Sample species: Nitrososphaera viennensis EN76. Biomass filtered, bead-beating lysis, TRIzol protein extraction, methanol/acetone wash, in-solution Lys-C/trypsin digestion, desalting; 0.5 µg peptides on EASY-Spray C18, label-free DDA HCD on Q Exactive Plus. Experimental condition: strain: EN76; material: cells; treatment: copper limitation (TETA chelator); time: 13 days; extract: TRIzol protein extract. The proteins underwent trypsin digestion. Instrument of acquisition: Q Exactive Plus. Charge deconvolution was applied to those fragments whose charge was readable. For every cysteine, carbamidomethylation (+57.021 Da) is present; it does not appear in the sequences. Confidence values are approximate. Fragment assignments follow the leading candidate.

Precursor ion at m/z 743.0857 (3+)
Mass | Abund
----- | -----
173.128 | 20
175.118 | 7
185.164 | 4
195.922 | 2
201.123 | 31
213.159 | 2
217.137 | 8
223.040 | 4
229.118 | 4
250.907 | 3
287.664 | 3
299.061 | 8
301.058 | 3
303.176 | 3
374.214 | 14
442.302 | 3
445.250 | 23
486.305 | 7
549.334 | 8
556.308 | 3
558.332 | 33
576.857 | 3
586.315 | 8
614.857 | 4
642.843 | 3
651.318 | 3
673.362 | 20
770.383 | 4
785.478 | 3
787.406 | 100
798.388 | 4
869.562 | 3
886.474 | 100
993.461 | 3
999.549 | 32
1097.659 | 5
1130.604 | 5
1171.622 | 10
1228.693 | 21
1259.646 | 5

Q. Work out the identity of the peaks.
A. a2 (173.13), y1 (175.12), internal-LV-28 (185.16), b2 (201.12), internal-LV (213.16), internal-LD (229.12), y2 (303.18), y3 (374.21), b4 (442.30), y4 (445.25), b10(2+) (549.33), y5 (558.33), b11(2+) (614.86), y6 (673.36), y7-17 (770.38), y7 (787.41), b8 (869.56), y8 (886.47), y9 (999.55), b10 (1097.66), y10 (1130.60), b11 (1228.69), y11 (1259.65)

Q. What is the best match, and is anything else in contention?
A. VTKLDKALVEMIVNDLAAQR
Match probability: 99%